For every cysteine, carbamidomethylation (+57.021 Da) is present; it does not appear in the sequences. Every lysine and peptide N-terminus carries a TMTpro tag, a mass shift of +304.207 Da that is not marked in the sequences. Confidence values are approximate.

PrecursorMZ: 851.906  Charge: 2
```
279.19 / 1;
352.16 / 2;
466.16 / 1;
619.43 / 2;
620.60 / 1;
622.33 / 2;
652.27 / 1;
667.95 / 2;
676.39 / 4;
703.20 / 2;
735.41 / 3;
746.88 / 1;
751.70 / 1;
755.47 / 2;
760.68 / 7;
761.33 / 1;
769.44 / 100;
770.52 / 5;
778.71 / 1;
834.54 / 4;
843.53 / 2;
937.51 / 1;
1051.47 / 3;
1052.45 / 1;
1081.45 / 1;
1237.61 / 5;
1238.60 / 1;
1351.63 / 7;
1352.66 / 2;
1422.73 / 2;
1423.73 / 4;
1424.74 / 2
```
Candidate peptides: {"STELDSNWNWF": 0.90}
Modifications: only the fixed ones | Molecular formula: C72[13C]7H108N16[15N]2O24 | Calculated monoisotopic mass: 1701.7959 Da | Explained intensity: 17% | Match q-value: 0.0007 | Precursor neutral mass: 1701.797 Da | Specificity: one end was not made by the enzyme | Stretches of unproven order: S1-E3, D5-S6, W10-F11
Fragment ions: y2 352.16; y3 466.16; b3 622.33; y4 652.27; b4 735.41; b6 937.51; b7 1051.47; b7 isotope 1052.45; b8 1237.61; b8 isotope 1238.60; b9 1351.63; b9 isotope 1352.66

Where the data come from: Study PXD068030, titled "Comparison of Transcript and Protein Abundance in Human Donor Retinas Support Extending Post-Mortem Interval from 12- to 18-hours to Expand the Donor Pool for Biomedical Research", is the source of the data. Sample: Homo sapiens. Cleavage enzyme: trypsin. Tandem mass spectra were obtained on Orbitrap Eclipse by means of CID fragmentation. Fragment tolerance: 0.5 m/z.